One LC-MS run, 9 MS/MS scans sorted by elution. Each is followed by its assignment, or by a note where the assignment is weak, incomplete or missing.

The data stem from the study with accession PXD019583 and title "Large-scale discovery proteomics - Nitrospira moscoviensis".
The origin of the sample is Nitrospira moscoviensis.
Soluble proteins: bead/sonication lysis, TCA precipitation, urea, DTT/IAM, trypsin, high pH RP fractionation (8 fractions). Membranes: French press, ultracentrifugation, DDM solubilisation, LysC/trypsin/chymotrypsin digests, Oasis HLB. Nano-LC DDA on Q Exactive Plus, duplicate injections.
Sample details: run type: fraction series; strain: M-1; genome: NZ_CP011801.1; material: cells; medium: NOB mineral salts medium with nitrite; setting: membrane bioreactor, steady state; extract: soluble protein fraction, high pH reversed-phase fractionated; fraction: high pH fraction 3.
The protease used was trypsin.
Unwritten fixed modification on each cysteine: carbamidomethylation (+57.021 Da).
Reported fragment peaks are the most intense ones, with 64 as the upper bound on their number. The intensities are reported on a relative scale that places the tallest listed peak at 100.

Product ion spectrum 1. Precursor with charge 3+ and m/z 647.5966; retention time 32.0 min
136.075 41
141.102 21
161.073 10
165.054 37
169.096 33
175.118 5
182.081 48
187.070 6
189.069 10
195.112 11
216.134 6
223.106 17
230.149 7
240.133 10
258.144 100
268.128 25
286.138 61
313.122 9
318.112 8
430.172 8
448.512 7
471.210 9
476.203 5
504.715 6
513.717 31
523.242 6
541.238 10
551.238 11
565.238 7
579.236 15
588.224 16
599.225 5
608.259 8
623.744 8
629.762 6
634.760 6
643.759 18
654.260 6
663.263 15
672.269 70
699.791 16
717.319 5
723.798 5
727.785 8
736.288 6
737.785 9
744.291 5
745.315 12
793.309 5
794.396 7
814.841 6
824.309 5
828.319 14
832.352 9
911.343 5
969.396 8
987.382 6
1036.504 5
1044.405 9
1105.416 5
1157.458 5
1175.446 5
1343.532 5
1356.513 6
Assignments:
182.081  y1
313.122  y2
824.309  y7
911.343  y8
1105.416  y10
1356.513  y13
744.291  y14^2
828.319  y16^2
286.138  b2
814.841  b16^2
268.128  b2-H2O
258.144  a2
318.112  internal-GME
551.238  internal-PAMGGH
136.075  imm. Y
Rank 1: K(+27.99)EPAMGGHGHSHGMEGMY
Confidence: 35%
Next best: other (65%)

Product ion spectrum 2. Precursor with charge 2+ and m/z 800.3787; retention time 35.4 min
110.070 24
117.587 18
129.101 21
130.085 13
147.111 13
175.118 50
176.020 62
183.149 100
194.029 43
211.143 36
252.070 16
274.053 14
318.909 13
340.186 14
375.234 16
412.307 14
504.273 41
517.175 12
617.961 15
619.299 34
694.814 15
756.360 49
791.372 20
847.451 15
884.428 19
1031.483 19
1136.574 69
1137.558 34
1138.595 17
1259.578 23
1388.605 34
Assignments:
175.118  y1
375.234  y3
504.273  y4
619.299  y5
756.360  y6
884.428  y7
1031.483  y8
1259.578  y10
1388.605  y11
694.814  y11^2
211.143  b2
340.186  b3
183.149  a2
791.372  precursor-NH3^2
110.070  imm. H
Rank 1: PIENNFQHDELSR isolated at M+1
Confidence: 99%
Modified residues: none

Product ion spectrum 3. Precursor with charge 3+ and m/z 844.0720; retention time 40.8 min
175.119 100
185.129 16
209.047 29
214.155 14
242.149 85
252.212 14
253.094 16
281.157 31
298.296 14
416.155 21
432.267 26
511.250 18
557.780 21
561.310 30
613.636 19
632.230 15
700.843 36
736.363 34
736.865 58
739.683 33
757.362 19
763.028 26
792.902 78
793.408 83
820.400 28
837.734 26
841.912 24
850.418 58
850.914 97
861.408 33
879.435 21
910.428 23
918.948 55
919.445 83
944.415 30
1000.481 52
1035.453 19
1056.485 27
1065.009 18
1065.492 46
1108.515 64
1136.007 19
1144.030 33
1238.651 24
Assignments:
175.119  y1
432.267  y3
561.310  y4
281.157  y4^2
557.780  y9^2
700.843  y12^2
736.363  y13^2
792.902  y14^2
850.418  y15^2
918.948  y16^2
1000.481  y17^2
1065.009  y18^2
1108.515  y19^2
1144.030  y20^2
763.028  y20^3
242.149  b3
944.415  b9
861.408  y7-NH3
841.912  y15-NH3^2
910.428  y16-NH3^2
1056.485  y18-NH3^2
511.250  b6-H2O
214.155  a3
837.734  precursor-NH3^3
185.129  internal-IA
253.094  internal-HD
416.155  internal-YHD
736.865  y13^2 M+1
793.408  y14^2 M+1
850.914  y15^2 M+1
919.445  y16^2 M+1
Rank 1: AGIASEYHDIAGTQHVTTDETRR isolated at M+2
Confidence: 99%
Modified residues: none

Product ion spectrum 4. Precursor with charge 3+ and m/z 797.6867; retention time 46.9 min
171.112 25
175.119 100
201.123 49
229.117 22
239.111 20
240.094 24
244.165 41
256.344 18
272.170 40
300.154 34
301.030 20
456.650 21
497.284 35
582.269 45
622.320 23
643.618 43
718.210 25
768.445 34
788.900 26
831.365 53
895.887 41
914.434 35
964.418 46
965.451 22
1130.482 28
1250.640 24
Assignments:
175.119  y1
582.269  y8^2
171.112  b2
300.154  b3
965.451  b10
1130.482  y19-NH3^2
Rank 1: LGEVHEGAATM(+15.99)DWMEQERER isolated at M+1
Confidence: 55%
Next best: LGEVHEGAATMDWM(+15.99)EQERER isolated at M+1 (5%); other (40%)
Too few site-determining ions to place the modification firmly.

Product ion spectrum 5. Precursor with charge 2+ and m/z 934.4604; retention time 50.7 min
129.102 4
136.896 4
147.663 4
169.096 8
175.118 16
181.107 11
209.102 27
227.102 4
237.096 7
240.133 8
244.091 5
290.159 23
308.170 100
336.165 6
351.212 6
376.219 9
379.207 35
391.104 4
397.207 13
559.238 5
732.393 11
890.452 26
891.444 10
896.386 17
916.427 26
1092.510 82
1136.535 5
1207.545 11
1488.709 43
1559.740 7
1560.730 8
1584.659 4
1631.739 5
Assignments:
175.118  y1
896.386  y7
1092.510  y9
1207.545  y10
1488.709  y13
1559.740  y14
308.170  b3
379.207  b4
290.159  b3-H2O
351.212  a4
169.096  internal-AP
181.107  internal-HA-CO
209.102  internal-HA
240.133  internal-APA
397.207  internal-PAID
Rank 1: AVHAPAIDPVPCYTAER isolated at M+1
Confidence: 90%
Modified residues: only the fixed ones

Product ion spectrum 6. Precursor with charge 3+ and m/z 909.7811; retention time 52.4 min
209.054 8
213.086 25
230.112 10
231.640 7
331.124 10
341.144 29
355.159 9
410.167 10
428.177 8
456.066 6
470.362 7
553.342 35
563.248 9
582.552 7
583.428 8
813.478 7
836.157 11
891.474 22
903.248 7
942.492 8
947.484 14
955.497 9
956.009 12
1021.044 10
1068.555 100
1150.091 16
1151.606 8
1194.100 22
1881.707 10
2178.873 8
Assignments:
553.342  y5
942.492  y8
891.474  y15^2
955.497  y16^2
1068.555  y18^2
1150.091  y19^2
213.086  b2
341.144  b3
428.177  b4
410.167  b4-H2O
331.124  internal-DQS
355.159  internal-PEQ
Rank 1: PDQSYPEQPLSEEKRPYEPPALR isolated at M+1
Confidence: 90%
Modified residues: none

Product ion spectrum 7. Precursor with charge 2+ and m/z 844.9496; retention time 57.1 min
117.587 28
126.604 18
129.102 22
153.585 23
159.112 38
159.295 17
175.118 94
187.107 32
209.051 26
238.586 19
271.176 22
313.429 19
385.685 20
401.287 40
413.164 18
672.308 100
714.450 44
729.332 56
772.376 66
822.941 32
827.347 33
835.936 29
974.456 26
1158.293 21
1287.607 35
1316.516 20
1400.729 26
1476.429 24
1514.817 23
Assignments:
175.118  y1
401.287  y3
714.450  y6
187.107  b2
974.456  b9
1287.607  b12
1400.729  b13
271.176  y2-NH3
159.112  a2
835.936  precursor-NH3^2
Rank 1: SVTANTREDALELLR isolated at M+1
Confidence: 85%
Next best: other (15%)
Modified residues: none

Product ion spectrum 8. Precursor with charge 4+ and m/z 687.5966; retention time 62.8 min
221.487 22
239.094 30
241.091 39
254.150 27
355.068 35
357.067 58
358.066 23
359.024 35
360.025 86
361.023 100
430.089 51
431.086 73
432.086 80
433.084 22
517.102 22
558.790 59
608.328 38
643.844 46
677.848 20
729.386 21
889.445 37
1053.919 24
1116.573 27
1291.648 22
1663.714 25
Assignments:
889.445  y8
1116.573  y11
558.790  y11^2
608.328  y12^2
643.844  y13^2
254.150  b3-H2O
Rank 1: GTLVTKEDADMEAVAVAGVTGDRNQAK isolated at M+1
Confidence: 60%
Next best: other (40%)

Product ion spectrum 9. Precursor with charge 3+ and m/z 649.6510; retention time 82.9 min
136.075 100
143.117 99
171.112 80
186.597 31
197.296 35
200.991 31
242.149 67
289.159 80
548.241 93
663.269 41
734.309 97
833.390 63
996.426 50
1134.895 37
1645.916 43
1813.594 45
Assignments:
289.159  y2
548.241  y5
663.269  y6
734.309  y7
833.390  y8
996.426  y9
171.112  b2
242.149  b3
143.117  a2
136.075  imm. Y
Rank 1: GLAVGPEDVLYVADSGN(+0.98)NR
Confidence: 85%
Next best: other (15%)
Modified residues: deamidation on N17
Mass error: -3.6 ppm